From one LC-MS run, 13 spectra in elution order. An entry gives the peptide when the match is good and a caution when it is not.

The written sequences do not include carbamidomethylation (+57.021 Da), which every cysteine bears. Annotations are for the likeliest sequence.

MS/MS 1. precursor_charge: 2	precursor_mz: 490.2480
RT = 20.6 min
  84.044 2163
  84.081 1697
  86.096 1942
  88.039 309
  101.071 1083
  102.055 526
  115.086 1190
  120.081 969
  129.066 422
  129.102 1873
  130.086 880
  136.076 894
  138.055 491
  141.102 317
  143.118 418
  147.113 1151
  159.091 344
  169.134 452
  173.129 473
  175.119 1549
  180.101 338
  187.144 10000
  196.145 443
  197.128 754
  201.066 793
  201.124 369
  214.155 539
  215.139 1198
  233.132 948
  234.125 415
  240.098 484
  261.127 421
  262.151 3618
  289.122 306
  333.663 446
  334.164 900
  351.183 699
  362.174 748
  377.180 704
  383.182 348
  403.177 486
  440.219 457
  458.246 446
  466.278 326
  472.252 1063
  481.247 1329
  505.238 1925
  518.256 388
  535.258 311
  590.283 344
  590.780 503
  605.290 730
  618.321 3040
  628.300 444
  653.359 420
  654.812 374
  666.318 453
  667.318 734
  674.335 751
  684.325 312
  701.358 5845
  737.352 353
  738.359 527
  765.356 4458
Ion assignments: y1 +R = 175.119, y2 +S = 262.151, y3 +N[+0.9840] = 377.180, y4 +Q = 505.238, y5 +I = 618.321, y6 +M[+15.9949] = 765.356, y6^2 = 383.182, b2 +TI = 215.139, b3 +M[+15.9949] = 362.174, y6-CH4SO = 701.358, y6-CH4SO^2 = 351.183, b2-H2O = 197.128, a2 = 187.144, p-CH4SO^2 = 458.246, p-H2O^2 = 481.247, int(IM[+15.9949]-CO) = 233.132, int(IM[+15.9949]) = 261.127, imm. Q-NH3 = 84.044, imm. L/I = 86.096, imm. Q = 101.071
Proposed sequence: TIM[+15.9949]IQN[+0.9840]SR (firm)
Precursor error: +1.0 ppm
Share of listed intensity explained: 62%
Protein: Outer envelope protein 80 (KIW84_057916, A0A9D4X4X6)
Precursor neutral mass: 978.481 Da

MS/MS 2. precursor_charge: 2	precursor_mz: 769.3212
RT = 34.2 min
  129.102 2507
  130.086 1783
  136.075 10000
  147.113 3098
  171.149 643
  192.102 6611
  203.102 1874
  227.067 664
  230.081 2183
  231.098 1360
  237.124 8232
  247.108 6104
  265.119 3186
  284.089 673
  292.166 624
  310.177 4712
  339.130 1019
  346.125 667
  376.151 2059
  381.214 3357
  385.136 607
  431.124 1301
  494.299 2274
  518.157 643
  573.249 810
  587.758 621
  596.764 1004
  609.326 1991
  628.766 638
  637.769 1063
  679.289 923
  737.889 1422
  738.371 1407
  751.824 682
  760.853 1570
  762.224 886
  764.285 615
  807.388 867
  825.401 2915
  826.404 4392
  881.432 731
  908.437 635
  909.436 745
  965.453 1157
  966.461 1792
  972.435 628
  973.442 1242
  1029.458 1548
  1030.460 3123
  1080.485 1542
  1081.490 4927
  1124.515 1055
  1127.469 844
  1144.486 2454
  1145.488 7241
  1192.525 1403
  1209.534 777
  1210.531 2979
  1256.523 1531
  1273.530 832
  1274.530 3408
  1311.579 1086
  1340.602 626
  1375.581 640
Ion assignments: y1 +K = 147.113, y2 +Y = 310.177, y3 +A = 381.214, y4 +L = 494.299, y5 +D = 609.326, y6 +E = 738.371, y7 +S = 825.401, y8 +M[+15.9949] = 972.435, y9 +G = 1029.458, y10 +N[+0.9840] = 1144.486, y11 +E = 1273.530, b2 +YT = 265.119, y1-H2O = 129.102, y1-NH3 = 130.086, y2-H2O = 292.166, y7-H2O = 807.388, y8-CH4SO = 908.437, y10-CH4SO = 1080.485, y10-NH3 = 1127.469, y11-CH4SO = 1209.534, b2-H2O = 247.108, b3-H2O = 376.151, a2 = 237.124, int(TE-CO) = 203.102, int(TE) = 231.098, int(TEN[+0.9840]) = 346.125, imm. Y = 136.075
Proposed sequence: YTEN[+0.9840]GM[+15.9949]SEDLAYK (firm)
Precursor error: -0.8 ppm
Share of listed intensity explained: 52%
Precursor neutral mass: 1536.628 Da

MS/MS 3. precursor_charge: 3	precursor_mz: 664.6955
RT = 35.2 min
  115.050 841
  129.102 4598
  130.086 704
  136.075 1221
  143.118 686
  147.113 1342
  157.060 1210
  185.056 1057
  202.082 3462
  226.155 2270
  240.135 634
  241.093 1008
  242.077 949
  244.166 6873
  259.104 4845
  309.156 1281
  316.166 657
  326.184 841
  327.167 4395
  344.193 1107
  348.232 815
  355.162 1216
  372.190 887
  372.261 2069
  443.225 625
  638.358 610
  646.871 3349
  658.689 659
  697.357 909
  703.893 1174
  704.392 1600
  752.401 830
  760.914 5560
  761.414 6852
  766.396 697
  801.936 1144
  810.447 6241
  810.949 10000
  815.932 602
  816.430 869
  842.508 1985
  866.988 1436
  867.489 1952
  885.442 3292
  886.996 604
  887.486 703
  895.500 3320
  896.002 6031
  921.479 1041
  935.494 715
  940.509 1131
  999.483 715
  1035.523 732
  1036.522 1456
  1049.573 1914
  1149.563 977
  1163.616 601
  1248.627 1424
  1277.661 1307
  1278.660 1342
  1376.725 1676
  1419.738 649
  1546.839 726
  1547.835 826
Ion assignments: y1 +K = 147.113, y2 +P = 244.166, y3 +K = 372.261, y8 = 940.509, y11^2 +PVR = 646.871, y12^2 +N = 703.893, y13^2 +N = 760.914, y14^2 +V = 810.447, y15^2 +L = 866.988, y16^2 +G = 895.500, b2 +SN = 202.082, b3 +G = 259.104, b4 +L = 372.190, b12 = 1277.661, y1-H2O = 129.102, y1-NH3 = 130.086, y2-H2O = 226.155, y11-NH3^2 = 638.358, y13-NH3^2 = 752.401, y14-NH3^2 = 801.936, b2-NH3 = 185.056, b3-H2O = 241.093, b3-NH3 = 242.077, b4-NH3 = 355.162, a4 = 344.193, p-NH3^3 = 658.689, int(PEINDK) = 697.357, y12^2 M+1 = 704.392, y13^2 M+1 = 761.414, y14^2 M+1 = 810.949, y15^2 M+1 = 867.489, y16^2 M+1 = 896.002, b12 M+1 = 1278.660
Proposed sequence: SNGLVNNPVRPEINDKPK with an M+1 precursor (firm)
Share of listed intensity explained: 71%
Protein: Translation initiation factor IF-2, chloroplastic (KIW84_010146, A0A9D4YJ53)
Precursor neutral mass: 1991.065 Da (M+1 peak)

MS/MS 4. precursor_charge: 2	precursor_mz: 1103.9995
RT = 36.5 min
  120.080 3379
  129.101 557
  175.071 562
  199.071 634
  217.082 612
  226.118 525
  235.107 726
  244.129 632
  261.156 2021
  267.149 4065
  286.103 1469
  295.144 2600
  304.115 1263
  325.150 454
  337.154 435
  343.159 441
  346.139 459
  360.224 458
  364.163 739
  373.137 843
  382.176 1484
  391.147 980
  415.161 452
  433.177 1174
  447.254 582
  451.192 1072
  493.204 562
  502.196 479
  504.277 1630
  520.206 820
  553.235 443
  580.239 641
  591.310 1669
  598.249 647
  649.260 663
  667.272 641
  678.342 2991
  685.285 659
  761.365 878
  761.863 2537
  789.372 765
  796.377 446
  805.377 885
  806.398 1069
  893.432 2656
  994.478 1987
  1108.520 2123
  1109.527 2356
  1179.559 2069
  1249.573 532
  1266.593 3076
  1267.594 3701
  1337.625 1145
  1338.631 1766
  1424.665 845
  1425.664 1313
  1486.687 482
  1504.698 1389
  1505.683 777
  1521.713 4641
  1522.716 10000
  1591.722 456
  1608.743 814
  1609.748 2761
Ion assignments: y2 +NK = 261.156, y3 +V = 360.224, y4 +S = 447.254, y5 +G = 504.277, y6 +S = 591.310, y7 +S = 678.342, y8 +Q = 806.398, y9 +S = 893.432, y10 +T = 994.478, y11 +N = 1108.520, y12 +A = 1179.559, y13 +S = 1266.593, y14 +A = 1337.625, y15 +S = 1424.665, y16 +P = 1521.713, y16^2 = 761.365, y17 +S = 1608.743, b2 +FF = 295.144, b3 +S = 382.176, b5 +SE = 598.249, b6 +S = 685.285, y1-H2O = 129.101, y2-NH3 = 244.129, y8-NH3 = 789.372, y13-NH3 = 1249.573, y16-NH3 = 1504.698, y17-NH3 = 1591.722, b3-H2O = 364.163, b5-H2O = 580.239, b6-H2O = 667.272, a2 = 267.149, int(SS) = 175.071, int(SE-H2O) = 199.071, int(SE) = 217.082, int(FS) = 235.107, int(SSE-H2O) = 286.103, int(SSE) = 304.115, int(SPSA) = 343.159, int(SSES) = 391.147, imm. F = 120.080, y16^2 M+1 = 761.863, y11 M+1 = 1109.527, y13 M+1 = 1267.594, y14 M+1 = 1338.631, y15 M+1 = 1425.664, y16 M+1 = 1522.716, y17 M+1 = 1609.748
Proposed sequence: FFSSESPSASANTSQSSGSVNK with an M+1 precursor (firm)
Share of listed intensity explained: 88%
Protein: Translocation and assembly module TamB C-terminal domain-containing protein (KIW84_060839, A0A9D4W2I9)
Precursor neutral mass: 2205.984 Da (M+1 peak)

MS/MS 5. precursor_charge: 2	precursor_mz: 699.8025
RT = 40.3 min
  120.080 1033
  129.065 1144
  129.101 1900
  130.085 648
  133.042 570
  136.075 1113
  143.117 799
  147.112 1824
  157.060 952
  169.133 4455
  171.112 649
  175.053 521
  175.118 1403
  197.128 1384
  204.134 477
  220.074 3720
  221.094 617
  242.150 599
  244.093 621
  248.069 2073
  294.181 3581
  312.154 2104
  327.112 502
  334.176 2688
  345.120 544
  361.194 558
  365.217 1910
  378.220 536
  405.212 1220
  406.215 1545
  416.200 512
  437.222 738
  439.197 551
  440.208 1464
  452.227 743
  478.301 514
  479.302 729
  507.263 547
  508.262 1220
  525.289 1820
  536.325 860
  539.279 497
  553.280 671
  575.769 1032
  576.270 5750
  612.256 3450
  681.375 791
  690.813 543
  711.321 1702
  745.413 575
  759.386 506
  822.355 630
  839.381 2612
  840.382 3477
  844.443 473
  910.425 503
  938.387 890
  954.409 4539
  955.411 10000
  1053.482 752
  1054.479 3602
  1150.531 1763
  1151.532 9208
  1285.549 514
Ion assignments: y1 +R = 175.118, y3 +NY = 452.227, y4 +C = 612.256, y5 +V = 711.321, y6 +Q = 839.381, y7 +D = 954.409, y8 +V = 1053.482, y9 +P = 1150.531, y9^2 = 575.769, b2 +CS = 248.069, b3 +P = 345.120, y6-NH3 = 822.355, b3-H2O = 327.112, a1 = 133.042, a2 = 220.074, int(PVD) = 312.154, int(PVDQV) = 539.279, imm. Y = 136.075, y9^2 M+1 = 576.270, y6 M+1 = 840.382, y7 M+1 = 955.411, y8 M+1 = 1054.479, y9 M+1 = 1151.532
Proposed sequence: CSPVDQVCNYR with an M+1 precursor (firm)
Share of listed intensity explained: 58%
Protein: VDE lipocalin domain-containing protein (KIW84_071368, A0A9D4VIM2)
Precursor neutral mass: 1397.590 Da (M+1 peak)

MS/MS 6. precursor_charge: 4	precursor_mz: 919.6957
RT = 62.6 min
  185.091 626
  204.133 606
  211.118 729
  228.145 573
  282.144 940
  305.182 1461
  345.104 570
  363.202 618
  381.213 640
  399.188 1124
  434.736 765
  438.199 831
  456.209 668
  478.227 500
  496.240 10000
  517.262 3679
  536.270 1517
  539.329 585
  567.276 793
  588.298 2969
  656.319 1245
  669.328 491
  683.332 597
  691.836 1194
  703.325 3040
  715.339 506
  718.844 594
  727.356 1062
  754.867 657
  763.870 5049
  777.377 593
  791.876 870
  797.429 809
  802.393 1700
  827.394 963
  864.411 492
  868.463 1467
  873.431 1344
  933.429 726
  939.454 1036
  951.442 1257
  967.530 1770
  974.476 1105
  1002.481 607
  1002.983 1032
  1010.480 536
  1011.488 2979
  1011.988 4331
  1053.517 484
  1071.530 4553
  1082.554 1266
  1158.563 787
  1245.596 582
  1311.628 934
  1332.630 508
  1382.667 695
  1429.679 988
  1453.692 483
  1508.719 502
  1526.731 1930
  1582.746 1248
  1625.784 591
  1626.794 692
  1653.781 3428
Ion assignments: y2 +GK = 204.133, y3 +T = 305.182, y5 +PD = 517.262, y6 +A = 588.298, y7 +D = 703.325, y8 +V = 802.393, y9 +A = 873.431, y10 +T = 974.476, y11 +P = 1071.530, y11^2 = 536.270, y12 +S = 1158.563, y13 +S = 1245.596, y14 +S = 1332.630, y15 +P = 1429.679, y15^2 = 715.339, y16 +P = 1526.731, y16^2 = 763.870, y21^2 = 1011.488, b2 +AR = 228.145, b5 +PTI = 539.329, b8 +GSN = 797.429, b9 +A = 868.463, b9^2 = 434.736, b10 +V = 967.530, b11 +D = 1082.554, b13 +ND = 1311.628, b13^2 = 656.319, b14 +A = 1382.667, b14^2 = 691.836, b15 +A = 1453.692, b15^2 = 727.356, b16 +E = 1582.746, b16^2 = 791.876, b17 +A = 1653.781, b17^2 = 827.394, y11-H2O = 1053.517, y16-H2O = 1508.719, y16-H2O^2 = 754.867, y21-H2O^2 = 1002.481, b2-NH3 = 211.118, b15-NH3^2 = 718.844, a17 = 1625.784, int(PS) = 185.091, int(PPS) = 282.144, int(DND) = 345.104, int(PPSV) = 381.213, int(PSVD) = 399.188, int(PPSSS) = 456.209, int(PPSVD) = 496.240, y21-H2O^2 M+1 = 1002.983, y21^2 M+1 = 1011.988, a17 M+1 = 1626.794
Proposed sequence: ARPTIGSNAVDNDAAEAPPSVDPPSSSPTAVDAPDTGK with an M+1 precursor (firm)
Share of listed intensity explained: 90%
Protein: WPP domain-containing protein (KIW84_051413, A0A9D4WM09)
Precursor neutral mass: 3674.754 Da (M+1 peak)

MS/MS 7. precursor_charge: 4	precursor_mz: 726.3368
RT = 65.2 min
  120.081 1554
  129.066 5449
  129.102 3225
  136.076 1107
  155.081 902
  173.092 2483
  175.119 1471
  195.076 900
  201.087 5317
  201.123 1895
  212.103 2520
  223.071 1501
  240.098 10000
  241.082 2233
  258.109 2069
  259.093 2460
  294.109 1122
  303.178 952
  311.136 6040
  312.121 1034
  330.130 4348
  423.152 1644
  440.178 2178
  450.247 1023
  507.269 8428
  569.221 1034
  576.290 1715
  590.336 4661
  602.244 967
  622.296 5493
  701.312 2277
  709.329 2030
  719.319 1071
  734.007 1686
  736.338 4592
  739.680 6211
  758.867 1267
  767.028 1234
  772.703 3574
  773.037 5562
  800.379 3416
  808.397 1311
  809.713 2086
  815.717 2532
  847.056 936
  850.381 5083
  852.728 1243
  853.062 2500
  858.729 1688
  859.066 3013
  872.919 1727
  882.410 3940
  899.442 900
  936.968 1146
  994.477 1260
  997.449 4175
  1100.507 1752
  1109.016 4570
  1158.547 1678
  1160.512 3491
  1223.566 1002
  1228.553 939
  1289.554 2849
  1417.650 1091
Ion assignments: y1 +R = 175.119, y2 +Q = 303.178, y3 +F = 450.247, y4 +G = 507.269, y5 +N[+0.9840] = 622.296, y6 +N = 736.338, y7 +N = 850.381, y8 +F = 997.449, y9 +Y = 1160.512, y10 +E = 1289.554, y11 +K = 1417.650, y11^2 = 709.329, y12^2 +V = 758.867, y13^2 +V = 808.397, y14^2 +E = 872.919, y15^2 +K = 936.968, y16^2 +D = 994.477, y19^2 +GGD = 1109.016, y19^3 = 739.680, y20^2 +V = 1158.547, y20^3 = 772.703, y21^3 +E = 815.717, y22^3 +E = 858.729, y23^3 +A = 882.410, b2 +EQ = 258.109, y19-NH3^2 = 1100.507, b2-H2O = 240.098, b2-NH3 = 241.082, b3-H2O = 311.136, b3-NH3 = 312.121, b4-H2O = 440.178, b5-H2O = 569.221, int(AE-CO) = 173.092, int(AE) = 201.087, int(EE) = 259.093, int(AEE) = 330.130, imm. F = 120.081, imm. Y = 136.076, y20^3 M+1 = 773.037, y22^3 M+1 = 859.066
Proposed sequence: EQAEEVGGDDKEVVKEYFNNN[+0.9840]GFQR (firm)
Precursor error: +4.4 ppm
Share of listed intensity explained: 73%
Protein: Magnesium-protoporphyrin IX methyltransferase C-terminal domain-containing protein (KIW84_071032, A0A9D4VH96)
Precursor neutral mass: 2901.318 Da

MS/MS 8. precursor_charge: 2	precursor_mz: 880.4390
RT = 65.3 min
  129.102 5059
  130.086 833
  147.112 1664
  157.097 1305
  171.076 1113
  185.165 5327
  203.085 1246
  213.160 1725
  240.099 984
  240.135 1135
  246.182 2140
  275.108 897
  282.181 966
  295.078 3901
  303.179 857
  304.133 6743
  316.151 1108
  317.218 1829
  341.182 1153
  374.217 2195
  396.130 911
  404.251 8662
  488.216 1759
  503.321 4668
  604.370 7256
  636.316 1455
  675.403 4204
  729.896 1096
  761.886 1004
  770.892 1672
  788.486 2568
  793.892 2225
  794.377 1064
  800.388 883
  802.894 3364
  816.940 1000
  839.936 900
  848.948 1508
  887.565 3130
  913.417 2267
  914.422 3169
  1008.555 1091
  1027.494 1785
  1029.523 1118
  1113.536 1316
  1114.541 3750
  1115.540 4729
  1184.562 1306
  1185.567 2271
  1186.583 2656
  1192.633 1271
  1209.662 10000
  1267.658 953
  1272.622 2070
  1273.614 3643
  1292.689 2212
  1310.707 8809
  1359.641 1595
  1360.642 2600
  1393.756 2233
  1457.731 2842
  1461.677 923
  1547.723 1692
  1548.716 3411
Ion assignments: y2 +QR = 303.179, y3 +A = 374.217, y5 +FD = 636.316, y7 +NY = 913.417, y9 +SI = 1113.536, y10 +A = 1184.562, b2 +VI = 213.160, b3-H2O = 282.181, a2 = 185.165, y7 M+1 = 914.422, y9 M+1 = 1114.541, y9 M+2 = 1115.540, y10 M+1 = 1185.567
Proposed sequence: VISTSSASINYFDAQR with an M+1 precursor (good)
Share of listed intensity explained: 19%
Protein: Vacuolar protein sorting-associated protein 13 VPS13 adaptor binding domain-containing protein (KIW84_042736, A0A9D4XGB1)
Precursor neutral mass: 1758.863 Da (M+1 peak)

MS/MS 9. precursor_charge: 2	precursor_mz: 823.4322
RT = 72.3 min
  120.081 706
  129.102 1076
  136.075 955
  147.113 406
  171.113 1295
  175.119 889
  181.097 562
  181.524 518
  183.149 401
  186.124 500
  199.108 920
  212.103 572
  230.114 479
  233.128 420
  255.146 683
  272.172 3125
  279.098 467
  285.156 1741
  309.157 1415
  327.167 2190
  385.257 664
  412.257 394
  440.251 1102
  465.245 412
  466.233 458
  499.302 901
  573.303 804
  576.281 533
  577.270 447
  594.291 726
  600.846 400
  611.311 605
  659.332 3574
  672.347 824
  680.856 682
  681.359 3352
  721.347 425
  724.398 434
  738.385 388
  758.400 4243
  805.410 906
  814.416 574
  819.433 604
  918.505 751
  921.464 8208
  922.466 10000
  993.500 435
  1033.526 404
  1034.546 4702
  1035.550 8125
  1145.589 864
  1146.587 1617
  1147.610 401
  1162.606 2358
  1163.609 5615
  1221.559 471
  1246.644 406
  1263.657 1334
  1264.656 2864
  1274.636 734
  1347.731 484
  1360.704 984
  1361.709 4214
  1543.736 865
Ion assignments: y1 +R = 175.119, y2 +P = 272.172, y3 +L = 385.257, y4 +N = 499.302, y5 +C = 659.332, y6 +V = 758.400, y7 +Y = 921.464, y8 +L = 1034.546, y9 +Q = 1162.606, y10 +T = 1263.657, y11 +P = 1360.704, y11^2 = 680.856, b2 +LG = 171.113, b3 +N = 285.156, b6 +PTQ = 611.311, b7 +L = 724.398, y2-NH3 = 255.146, y9-NH3 = 1145.589, y11-NH3^2 = 672.347, b5-H2O = 465.245, b5-NH3 = 466.233, b6-NH3 = 594.291, p-NH3^2 = 814.416, int(PT-H2O) = 181.097, int(PT) = 199.108, int(NP) = 212.103, int(TQ) = 230.114, int(PTQ-H2O) = 309.157, int(PTQ) = 327.167, int(PTQL) = 440.251, imm. Y = 136.075, y11^2 M+1 = 681.359, y7 M+1 = 922.466, y8 M+1 = 1035.550, y9-NH3 M+1 = 1146.587, y9 M+1 = 1163.609, y10 M+1 = 1264.656, y11 M+1 = 1361.709
Proposed sequence: LGNPTQLYVCNLPR with an M+1 precursor (firm)
Share of listed intensity explained: 85%
Protein: RRM domain-containing protein (KIW84_030064, A0A9D5AYW5)
Precursor neutral mass: 1644.850 Da (M+1 peak)

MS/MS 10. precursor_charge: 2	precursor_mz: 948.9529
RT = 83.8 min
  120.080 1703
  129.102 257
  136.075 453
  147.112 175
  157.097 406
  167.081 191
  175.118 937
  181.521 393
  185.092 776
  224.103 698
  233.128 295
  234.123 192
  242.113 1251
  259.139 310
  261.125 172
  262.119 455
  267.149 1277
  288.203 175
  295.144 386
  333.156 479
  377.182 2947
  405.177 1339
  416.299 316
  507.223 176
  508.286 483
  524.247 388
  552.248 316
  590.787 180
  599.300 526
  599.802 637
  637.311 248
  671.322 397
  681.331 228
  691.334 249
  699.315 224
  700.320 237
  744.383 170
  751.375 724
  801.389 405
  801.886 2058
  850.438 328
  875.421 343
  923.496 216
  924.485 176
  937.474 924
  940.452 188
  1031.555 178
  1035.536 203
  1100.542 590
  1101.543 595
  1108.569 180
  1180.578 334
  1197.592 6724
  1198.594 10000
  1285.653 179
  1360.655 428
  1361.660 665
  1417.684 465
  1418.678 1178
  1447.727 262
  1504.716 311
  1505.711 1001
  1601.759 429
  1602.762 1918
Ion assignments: y1 +R = 175.118, y2 +L = 288.203, y4 +GY = 508.286, y6 +NE = 751.375, y7 +V = 850.438, y8 +S = 937.474, y9 +Y = 1100.542, y10 +P = 1197.592, y10^2 = 599.300, y11 +Y = 1360.655, y12 +G = 1417.684, y13 +S = 1504.716, y14 +P = 1601.759, y14^2 = 801.389, b2 +FF = 295.144, b6 = 699.315, y10-NH3 = 1180.578, y10-NH3^2 = 590.787, a2 = 267.149, a6 = 671.322, int(PSG-H2O) = 224.103, int(PSG) = 242.113, int(PSGY) = 405.177, imm. F = 120.080, imm. Y = 136.075, y10^2 M+1 = 599.802, b6 M+1 = 700.320, y14^2 M+1 = 801.886, y9 M+1 = 1101.543, y10 M+1 = 1198.594, y11 M+1 = 1361.660, y12 M+1 = 1418.678, y13 M+1 = 1505.711, y14 M+1 = 1602.762
Proposed sequence: FFPSGYPYSVNEGYLR with an M+1 precursor (firm)
Share of listed intensity explained: 78%
Protein: Protein root UVB sensitive 2 (KIW84_032055, A0A9D5B1Q2)
Precursor neutral mass: 1895.891 Da (M+1 peak)

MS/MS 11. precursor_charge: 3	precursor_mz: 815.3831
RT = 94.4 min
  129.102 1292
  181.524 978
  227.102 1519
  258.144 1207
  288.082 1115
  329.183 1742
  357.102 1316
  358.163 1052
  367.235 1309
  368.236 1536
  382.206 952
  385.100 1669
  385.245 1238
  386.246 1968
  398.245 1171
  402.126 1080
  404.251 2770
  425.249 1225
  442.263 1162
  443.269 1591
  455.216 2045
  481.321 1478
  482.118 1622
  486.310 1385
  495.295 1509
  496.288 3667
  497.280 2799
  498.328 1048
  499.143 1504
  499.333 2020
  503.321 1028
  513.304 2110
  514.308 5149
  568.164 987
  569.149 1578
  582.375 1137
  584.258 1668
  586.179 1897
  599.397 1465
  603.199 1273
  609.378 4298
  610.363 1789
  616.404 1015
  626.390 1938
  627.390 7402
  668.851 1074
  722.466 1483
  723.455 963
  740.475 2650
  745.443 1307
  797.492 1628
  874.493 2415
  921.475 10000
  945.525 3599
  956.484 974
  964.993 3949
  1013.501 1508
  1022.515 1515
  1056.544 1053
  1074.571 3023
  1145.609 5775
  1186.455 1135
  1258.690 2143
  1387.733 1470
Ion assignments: y3 +KEK = 404.251, y4 +V = 503.321, y5 +L = 616.404, y6 +E = 745.443, y7 +E = 874.493, y8 +A = 945.525, y9 +E = 1074.571, y10 +A = 1145.609, y11 +L = 1258.690, y12 +E = 1387.733, y16^2 = 921.475, y17^2 +S = 964.993, b3 +N[+0.9840]GD = 288.082, b4 +N = 402.126, b6 +NS = 603.199, b11 = 1186.455, y1-H2O = 129.102, y2-H2O = 258.144, y3-H2O = 386.246, y17-NH3^2 = 956.484, y18-NH3^2 = 1013.501, b4-NH3 = 385.100, b5-NH3 = 499.143, b6-NH3 = 586.179, int(PE) = 227.102, int(ELD) = 358.163, int(PELD) = 455.216, int(PELDE) = 584.258
Proposed sequence: N[+0.9840]GDNNSPELDELAEAEELVKEK (good)
Precursor error: +1.5 ppm
Share of listed intensity explained: 47%
Protein: GDT1 family protein (KIW84_061298, A0A9D4W3E5)
Precursor neutral mass: 2443.127 Da

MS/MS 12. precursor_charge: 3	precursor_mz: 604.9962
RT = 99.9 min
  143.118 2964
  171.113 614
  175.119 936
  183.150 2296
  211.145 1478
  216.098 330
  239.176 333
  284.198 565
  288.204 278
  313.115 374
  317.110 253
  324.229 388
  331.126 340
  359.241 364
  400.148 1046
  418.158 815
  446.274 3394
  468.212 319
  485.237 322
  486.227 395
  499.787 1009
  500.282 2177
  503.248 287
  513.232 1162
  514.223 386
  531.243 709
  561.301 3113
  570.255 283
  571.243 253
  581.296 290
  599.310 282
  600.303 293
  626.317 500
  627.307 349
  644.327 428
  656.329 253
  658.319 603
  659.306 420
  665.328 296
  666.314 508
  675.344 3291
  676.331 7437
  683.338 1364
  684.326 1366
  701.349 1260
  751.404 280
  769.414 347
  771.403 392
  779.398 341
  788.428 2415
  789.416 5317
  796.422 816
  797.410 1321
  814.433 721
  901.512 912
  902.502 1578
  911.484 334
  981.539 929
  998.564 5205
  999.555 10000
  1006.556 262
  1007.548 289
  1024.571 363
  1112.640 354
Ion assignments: y1 +R = 175.119, y2 +L = 288.204, y3 +A = 359.241, y4 +S = 446.274, y5 +D = 561.301, y6 +N[+0.9840] = 676.331, y7 +L = 789.416, y8 +L = 902.502, y9 +P = 999.555, y9^2 = 500.282, y10 +L = 1112.640, b2 +GL = 171.113, b3 +L = 284.198, b6 +SDN = 600.303, b7 +T = 701.349, b8 +L = 814.433, b9 +P = 911.484, b10 +L = 1024.571, y6-H2O = 658.319, y6-NH3 = 659.306, y7-H2O = 771.403, y9-H2O = 981.539, b7-H2O = 683.338, b7-NH3 = 684.326, b8-H2O = 796.422, b8-NH3 = 797.410, b10-H2O = 1006.556, b10-NH3 = 1007.548, a2 = 143.118, int(LP-CO) = 183.150, int(LP) = 211.145, int(NT) = 216.098, int(DNT-H2O) = 313.115, int(SDN) = 317.110, int(LPL) = 324.229, int(DNT) = 331.126, int(SDNT) = 418.158
Proposed sequence: GLLSDNTLPLLN[+0.9840]DSALR (firm)
Precursor error: +2.1 ppm
Share of listed intensity explained: 72%
Protein: SAM domain-containing protein (KIW84_052208, A0A9D4WM32)
Precursor neutral mass: 1811.967 Da

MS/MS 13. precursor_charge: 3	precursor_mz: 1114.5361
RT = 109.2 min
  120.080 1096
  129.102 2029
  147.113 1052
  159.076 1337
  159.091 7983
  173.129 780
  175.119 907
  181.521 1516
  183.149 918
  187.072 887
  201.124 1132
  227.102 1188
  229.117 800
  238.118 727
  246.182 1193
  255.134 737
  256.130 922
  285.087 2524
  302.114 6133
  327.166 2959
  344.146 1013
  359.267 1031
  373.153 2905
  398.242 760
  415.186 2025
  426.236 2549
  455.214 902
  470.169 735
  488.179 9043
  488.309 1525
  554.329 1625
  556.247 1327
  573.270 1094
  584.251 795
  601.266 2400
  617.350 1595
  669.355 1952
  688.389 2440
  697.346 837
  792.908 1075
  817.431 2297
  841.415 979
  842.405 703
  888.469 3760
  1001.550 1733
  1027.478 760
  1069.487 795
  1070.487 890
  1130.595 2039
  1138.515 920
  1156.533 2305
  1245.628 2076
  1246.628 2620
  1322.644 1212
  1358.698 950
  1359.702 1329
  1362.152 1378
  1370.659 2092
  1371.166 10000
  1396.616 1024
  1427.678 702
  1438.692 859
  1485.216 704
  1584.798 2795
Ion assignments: y1 +K = 147.113, y2 +V = 246.182, y3 +L = 359.267, y4 +E = 488.309, y5 +E = 617.350, y6 +A = 688.389, y7 +E = 817.431, y8 +A = 888.469, y9 +L = 1001.550, y10 +E = 1130.595, y11 +D = 1245.628, y12 +L = 1358.698, y14 +PE = 1584.798, y14^2 = 792.908, b2 +DA = 187.072, b3 +W = 373.153, b4 +D = 488.179, b5 +L = 601.266, y1-H2O = 129.102, y19-H2O^2 = 1027.478, b4-H2O = 470.169, a2 = 159.076, a5 = 573.270, int(DL-CO) = 201.124, int(PE) = 227.102, int(DL) = 229.117, int(PSA-H2O) = 238.118, int(PSA) = 256.130, int(WD) = 302.114, int(PSAA) = 327.166, int(PSAAV) = 426.236, int(PELD) = 455.214, int(PSAAVK) = 554.329, int(PELDEL) = 697.346, imm. W = 159.091, y11 M+1 = 1246.628, y12 M+1 = 1359.702
Proposed sequence: DAWDLPSAAVKNGDNNSPELDELAEAEELVK with an M+2 precursor (fair); else DAWDLPSAAVKN[+0.9840]GDNNSPELDELAEAEELVK with an M+1 precursor (speculative)
A deamidated peptide is hard to tell from a heavier isotope of the unmodified one.
Protein: GDT1 family protein (KIW84_061298, A0A9D4W3E5)
Precursor neutral mass: 3340.586 Da (M+2 peak)

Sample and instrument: Organism of origin: Lathyrus oleraceus. Sample conditions: material: chloroplast membrane fraction; extract: sucrose gradient membrane fraction, in-gel tryptic digest. Digestion protease: trypsin. Instrument | Orbitrap Eclipse.